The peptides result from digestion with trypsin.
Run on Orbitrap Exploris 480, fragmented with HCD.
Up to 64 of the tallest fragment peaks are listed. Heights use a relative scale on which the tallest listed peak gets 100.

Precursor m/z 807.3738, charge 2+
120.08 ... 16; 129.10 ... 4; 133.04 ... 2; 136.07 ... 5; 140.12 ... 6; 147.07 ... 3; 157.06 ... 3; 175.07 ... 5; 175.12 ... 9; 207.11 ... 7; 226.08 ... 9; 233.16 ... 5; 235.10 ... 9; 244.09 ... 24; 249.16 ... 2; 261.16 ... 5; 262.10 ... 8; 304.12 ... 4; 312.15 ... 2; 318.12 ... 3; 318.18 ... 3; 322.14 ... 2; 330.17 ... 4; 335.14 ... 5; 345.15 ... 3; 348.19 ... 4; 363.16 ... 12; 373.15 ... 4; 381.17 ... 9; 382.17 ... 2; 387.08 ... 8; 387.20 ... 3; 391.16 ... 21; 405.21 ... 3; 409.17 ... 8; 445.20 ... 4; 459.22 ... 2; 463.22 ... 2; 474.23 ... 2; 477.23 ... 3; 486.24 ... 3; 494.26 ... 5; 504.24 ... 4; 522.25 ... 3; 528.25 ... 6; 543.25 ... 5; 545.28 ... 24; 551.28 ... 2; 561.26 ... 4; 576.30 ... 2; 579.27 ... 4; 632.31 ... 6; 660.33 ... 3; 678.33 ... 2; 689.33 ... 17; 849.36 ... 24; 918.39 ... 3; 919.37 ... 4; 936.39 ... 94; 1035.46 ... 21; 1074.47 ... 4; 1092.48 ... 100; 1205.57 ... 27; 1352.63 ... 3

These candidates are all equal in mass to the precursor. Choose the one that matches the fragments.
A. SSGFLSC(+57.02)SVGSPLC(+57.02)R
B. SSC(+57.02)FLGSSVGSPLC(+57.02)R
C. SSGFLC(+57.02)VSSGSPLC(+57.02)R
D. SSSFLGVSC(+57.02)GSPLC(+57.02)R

Candidate D: SSSFLGVSC(+57.02)GSPLC(+57.02)R.

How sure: 0.99
Marked peaks: y1+ (175.12), y2+ (335.14), y4+ (545.28), y5+ (632.31), y6+ (689.33), y7+ (849.36), y8+ (936.39), y9+ (1035.46), y10+ (1092.48), y11+ (1205.57), y12+ (1352.63), b2+ (175.07), b3+ (262.10), b4+ (409.17), b5+ (522.25), b6+ (579.27), b7+ (678.33), y2-NH3+ (318.12), y4-NH3+ (528.25), y8-H2O+ (918.39), y8-NH3+ (919.37), y10-H2O+ (1074.47), b2-H2O+ (157.06), b3-H2O+ (244.09), b4-H2O+ (391.16), b5-H2O+ (504.24), b6-H2O+ (561.26), b7-H2O+ (660.33), a2+ (147.07), a4+ (381.17), a5+ (494.26), a6+ (551.28), int SF-CO (207.11), int FL-CO (233.16), int SF (235.10), int FL (261.16), int SSF-H2O (304.12), int FLG (318.18), int SSF (322.14), int SFL (348.19), int SFLG (405.21), imm. F (120.08), imm. C(cam) (133.04)